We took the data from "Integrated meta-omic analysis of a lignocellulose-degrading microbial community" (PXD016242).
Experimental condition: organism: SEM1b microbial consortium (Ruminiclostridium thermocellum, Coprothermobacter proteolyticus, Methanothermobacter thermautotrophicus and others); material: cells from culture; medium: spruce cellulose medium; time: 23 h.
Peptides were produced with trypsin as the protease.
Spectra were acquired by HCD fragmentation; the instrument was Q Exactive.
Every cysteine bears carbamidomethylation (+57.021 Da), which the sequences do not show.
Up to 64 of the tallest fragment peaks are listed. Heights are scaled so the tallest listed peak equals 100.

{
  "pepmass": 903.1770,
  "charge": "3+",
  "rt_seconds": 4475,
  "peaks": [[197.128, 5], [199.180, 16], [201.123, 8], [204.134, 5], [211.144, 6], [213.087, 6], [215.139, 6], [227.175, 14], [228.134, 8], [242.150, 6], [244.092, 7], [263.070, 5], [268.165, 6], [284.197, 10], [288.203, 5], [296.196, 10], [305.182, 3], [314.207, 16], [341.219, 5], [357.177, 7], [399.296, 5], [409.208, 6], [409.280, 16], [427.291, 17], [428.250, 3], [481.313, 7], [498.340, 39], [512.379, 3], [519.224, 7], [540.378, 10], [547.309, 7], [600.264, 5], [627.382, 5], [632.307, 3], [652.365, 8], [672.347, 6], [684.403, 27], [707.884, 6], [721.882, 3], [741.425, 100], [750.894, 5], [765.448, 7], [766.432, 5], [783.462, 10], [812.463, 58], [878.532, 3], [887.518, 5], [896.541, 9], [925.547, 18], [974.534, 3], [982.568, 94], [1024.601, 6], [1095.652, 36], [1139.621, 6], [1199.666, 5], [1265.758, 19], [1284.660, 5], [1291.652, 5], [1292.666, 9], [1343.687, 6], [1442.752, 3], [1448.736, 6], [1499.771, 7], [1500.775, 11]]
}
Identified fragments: {"288.203": "y2 +LR", "498.340": "y4 +PL", "627.382": "y5 +E", "684.403": "y6 +G", "741.425": "y7 +G", "812.463": "y8 +A", "925.547": "y9 +L", "982.568": "y10 +G", "1095.652": "y11 +I", "1265.758": "y13 +GI", "227.175": "b2 +LI", "314.207": "b3 +S", "427.291": "b4 +L", "540.378": "b5 +I", "783.462": "b7 +NE", "896.541": "b8 +I", "1024.601": "b9 +Q", "1139.621": "b10 +D", "1343.687": "b12 +M(+15.99)G", "1442.752": "b13 +V", "1499.771": "b14 +G", "481.313": "y4-NH3", "296.196": "b3-H2O", "409.280": "b4-H2O", "765.448": "b7-H2O", "766.432": "b7-NH3", "878.532": "b8-H2O", "199.180": "a2", "399.296": "a4", "512.379": "a5", "201.123": "internal-IS", "211.144": "internal-PL", "228.134": "internal-IN", "242.150": "internal-IQ", "244.092": "internal-NE", "263.070": "internal-DM(+15.99)", "284.197": "internal-GII", "341.219": "internal-LIN", "357.177": "internal-INE", "428.250": "internal-SLIN", "1500.775": "b14 M+1"}
Peptide matches:
  LISLINEIQDM(+15.99)GVGIIGLAGGEPLLR (high, 99%)
Explained intensity: 84%
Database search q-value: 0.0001
Species: Acetivibrio thermocellus
Measured neutral mass: 2706.509 Da
Stretches of unproven order: N6-E7, M11-G12, P23-L24, L25-R26